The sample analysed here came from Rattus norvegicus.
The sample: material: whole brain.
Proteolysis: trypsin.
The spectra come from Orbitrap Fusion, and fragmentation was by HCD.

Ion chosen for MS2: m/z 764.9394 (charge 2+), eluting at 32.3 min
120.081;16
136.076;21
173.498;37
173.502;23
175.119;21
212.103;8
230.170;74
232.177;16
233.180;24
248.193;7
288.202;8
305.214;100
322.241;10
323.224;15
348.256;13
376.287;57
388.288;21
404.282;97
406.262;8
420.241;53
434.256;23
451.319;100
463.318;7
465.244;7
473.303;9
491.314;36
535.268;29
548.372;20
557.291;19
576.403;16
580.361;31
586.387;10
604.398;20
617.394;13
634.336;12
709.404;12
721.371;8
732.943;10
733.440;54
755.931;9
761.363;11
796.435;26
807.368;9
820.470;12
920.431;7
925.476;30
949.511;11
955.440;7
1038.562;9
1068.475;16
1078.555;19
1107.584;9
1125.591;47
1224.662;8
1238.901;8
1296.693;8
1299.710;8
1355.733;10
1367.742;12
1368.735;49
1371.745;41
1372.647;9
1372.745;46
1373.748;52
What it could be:
* [TMTpro]-VSIESEEK[TMTpro] (very strong, 99%)
Mods: a TMTpro tag on the N-terminus and a TMTpro tag on K8
Monoisotopic mass: 1527.8641 Da
Precursor mass error: +0.1 ppm
Organism: Rattus norvegicus
Measured neutral mass: 1527.864 Da
Order not fixed by the main ion series: none
Peak labels:
120.081;16 "unassigned"
136.076;21 "unassigned"
173.498;37 "unassigned"
173.502;23 "unassigned"
175.119;21 "unassigned"
212.103;8 "unassigned"
230.170;74 "unassigned"
232.177;16 "unassigned"
233.180;24 "unassigned"
248.193;7 "unassigned"
288.202;8 "unassigned"
305.214;100 "whole tag"
322.241;10 "unassigned"
323.224;15 "unassigned"
348.256;13 "unassigned"
376.287;57 "a1"
388.288;21 "unassigned"
404.282;97 "b1"
406.262;8 "unassigned"
420.241;53 "unassigned"
434.256;23 "unassigned"
451.319;100 "y1"
463.318;7 "a2"
465.244;7 "unassigned"
473.303;9 "b2-H2O"
491.314;36 "b2"
535.268;29 "unassigned"
548.372;20 "unassigned"
557.291;19 "unassigned"
576.403;16 "a3"
580.361;31 "y2"
586.387;10 "b3-H2O"
604.398;20 "b3"
617.394;13 "unassigned"
634.336;12 "unassigned"
709.404;12 "y3"
721.371;8 "unassigned"
732.943;10 "unassigned"
733.440;54 "b4"
755.931;9 "p-H2O^2"
761.363;11 "unassigned"
796.435;26 "y4"
807.368;9 "unassigned"
820.470;12 "b5"
920.431;7 "unassigned"
925.476;30 "y5"
949.511;11 "b6"
955.440;7 "unassigned"
1038.562;9 "y6"
1068.475;16 "unassigned"
1078.555;19 "b7"
1107.584;9 "y7-H2O"
1125.591;47 "y7"
1224.662;8 "unassigned"
1238.901;8 "unassigned"
1296.693;8 "unassigned"
1299.710;8 "unassigned"
1355.733;10 "unassigned"
1367.742;12 "unassigned"
1368.735;49 "unassigned"
1371.745;41 "unassigned"
1372.647;9 "unassigned"
1372.745;46 "unassigned"
1373.748;52 "unassigned"